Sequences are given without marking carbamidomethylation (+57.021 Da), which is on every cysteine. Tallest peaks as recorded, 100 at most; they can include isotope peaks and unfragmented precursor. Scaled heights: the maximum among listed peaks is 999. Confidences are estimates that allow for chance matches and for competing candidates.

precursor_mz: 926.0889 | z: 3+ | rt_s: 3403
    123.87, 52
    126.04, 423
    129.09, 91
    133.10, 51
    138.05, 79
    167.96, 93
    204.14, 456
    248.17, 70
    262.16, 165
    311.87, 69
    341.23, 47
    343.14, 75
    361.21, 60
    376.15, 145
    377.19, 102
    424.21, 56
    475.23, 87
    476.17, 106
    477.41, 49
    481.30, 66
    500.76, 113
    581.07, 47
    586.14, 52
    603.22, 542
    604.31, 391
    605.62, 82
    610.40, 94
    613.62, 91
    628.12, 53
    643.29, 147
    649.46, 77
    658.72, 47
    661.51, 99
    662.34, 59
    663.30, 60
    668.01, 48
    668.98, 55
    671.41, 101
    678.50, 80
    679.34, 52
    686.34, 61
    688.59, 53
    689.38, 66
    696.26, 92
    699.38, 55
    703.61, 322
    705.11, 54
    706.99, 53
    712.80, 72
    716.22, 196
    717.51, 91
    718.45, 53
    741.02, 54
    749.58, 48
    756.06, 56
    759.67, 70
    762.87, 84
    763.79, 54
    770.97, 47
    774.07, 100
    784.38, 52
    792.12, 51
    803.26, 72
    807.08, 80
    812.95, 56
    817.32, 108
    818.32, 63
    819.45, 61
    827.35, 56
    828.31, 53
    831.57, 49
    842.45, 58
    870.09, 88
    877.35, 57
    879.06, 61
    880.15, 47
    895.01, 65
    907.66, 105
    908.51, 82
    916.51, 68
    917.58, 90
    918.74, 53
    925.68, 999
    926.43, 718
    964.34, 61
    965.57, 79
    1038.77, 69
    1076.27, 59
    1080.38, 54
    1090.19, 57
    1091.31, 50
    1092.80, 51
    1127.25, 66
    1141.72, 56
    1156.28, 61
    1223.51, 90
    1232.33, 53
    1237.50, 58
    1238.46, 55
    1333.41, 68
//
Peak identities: 424.21 (b4-18), 699.38 (b6-18)
Rank 1: QPSEQFTNNYSGLYWPIFNDAGDL
Estimated probability: 0.60

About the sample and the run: Cleaved with trypsin. MS instrument: Orbitrap Fusion | fragmentation: HCD. Fragment m/z values are accurate only to about 0.5.